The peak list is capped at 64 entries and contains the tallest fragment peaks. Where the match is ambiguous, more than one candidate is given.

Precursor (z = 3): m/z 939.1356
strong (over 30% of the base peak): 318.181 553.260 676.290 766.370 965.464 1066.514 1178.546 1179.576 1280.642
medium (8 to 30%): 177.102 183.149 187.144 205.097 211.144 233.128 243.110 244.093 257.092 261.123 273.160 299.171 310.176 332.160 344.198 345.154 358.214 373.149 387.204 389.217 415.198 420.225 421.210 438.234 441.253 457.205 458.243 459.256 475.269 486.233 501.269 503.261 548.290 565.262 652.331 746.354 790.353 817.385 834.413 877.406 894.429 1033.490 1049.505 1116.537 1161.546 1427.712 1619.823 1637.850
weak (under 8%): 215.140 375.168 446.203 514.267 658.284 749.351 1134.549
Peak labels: 177.102 (a2), 183.149 (PL-CO internal), 187.144 (TI-CO internal), 205.097 (b2), 211.144 (PL internal), 215.140 (TI internal), 233.128 (PY-CO internal), 243.110 (QN internal), 244.093 (DQ internal), 261.123 (PY internal), 299.171 (LAN internal), 310.176 (y2), 318.181 (b3), 332.160 (PYA internal), 358.214 (PLF internal), 375.168 (NPY internal), 389.217 (b4), 420.225 (y3-H2O), 421.210 (y3-NH3), 438.234 (y3), 446.203 (ANPY internal), 457.205 (QNVD internal), 459.256 (PLFT internal), 475.269 (a5), 486.233 (b5-NH3), 503.261 (b5), 553.260 (y4), 652.331 (y5), 676.290 (PYASEQ internal), 746.354 (b7-NH3), 749.351 (y6-NH3), 766.370 (y6), 817.385 (b8-NH3), 834.413 (b8), 877.406 (y7-NH3), 894.429 (y7), 965.464 (y8), 1066.514 (y9), 1178.546 (b11), 1280.642 (y11), 1427.712 (y12), 1637.850 (y14)
Peptide call: GFLANPYASEQPLFTITAQNVDQYK (high, 99%)
Modifications: none
Monoisotopic mass: 2814.3865 Da
Share of listed intensity explained: 77%
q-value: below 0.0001

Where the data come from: The origin of the sample is Pseudomonas aeruginosa PAO1. Experimental condition: material: cells; medium: M9 minimal medium; time: 16 h (mid-log phase). The protein sample was treated with trypsin for digestion. Acquired on Q Exactive.